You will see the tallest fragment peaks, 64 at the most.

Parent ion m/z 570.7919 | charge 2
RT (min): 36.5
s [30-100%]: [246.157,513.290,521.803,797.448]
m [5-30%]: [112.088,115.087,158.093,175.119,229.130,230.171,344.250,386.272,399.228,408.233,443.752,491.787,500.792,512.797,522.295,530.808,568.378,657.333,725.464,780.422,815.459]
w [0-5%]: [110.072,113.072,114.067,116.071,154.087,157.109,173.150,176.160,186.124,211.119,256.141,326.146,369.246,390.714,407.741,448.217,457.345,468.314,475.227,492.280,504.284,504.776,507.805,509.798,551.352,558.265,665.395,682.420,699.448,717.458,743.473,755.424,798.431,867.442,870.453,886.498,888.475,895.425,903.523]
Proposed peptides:
* [TMT6plex]-RVT[Phospho]NDAR - 0.99
Chemical formula: C40[13C]4H79N15[15N]O17P
Calculated monoisotopic mass: 1139.5651 Da
Bond coverage: 4 of 6
From protein: Synaptosomal-associated protein 25 (Snap25, P60879)
Observed mass: 1139.569 Da
Matched peaks: 112.088 (R-NH3 immonium); 157.109 (y1-H2O); 158.093 (y1-NH3); 175.119 (y1); 229.130 (y2-NH3); 230.171 (tag ion); 246.157 (y2); 386.272 (b1); 399.228 (b5-H3PO4^2); 448.217 (b5^2); 457.345 (a2); 468.314 (b2-NH3); 475.227 (y4); 521.803 (p-H3PO4^2); 558.265 (y5-H3PO4); 568.378 (b3-H3PO4); 657.333 (y6-H3PO4); 682.420 (b4-H3PO4); 797.448 (b5-H3PO4); 895.425 (b5)

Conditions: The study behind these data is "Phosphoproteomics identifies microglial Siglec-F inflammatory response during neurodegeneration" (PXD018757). The sample is from Mus musculus. Phosphoproteomics of mouse models of neurodegeneration (CK-p25, 5XFAD, Tau P301S) in hippocampus and cortex, compared with wild-type or control mice. TMT-multiplexed peptides were enriched for phosphotyrosine, MAPK/CDK substrate motifs or global phosphopeptides. Recorded for this sample: method: TMT labelled, phosphopeptide enrichment, LC-MS/MS. Digestion enzyme: trypsin. MS/MS fragmentation: HCD.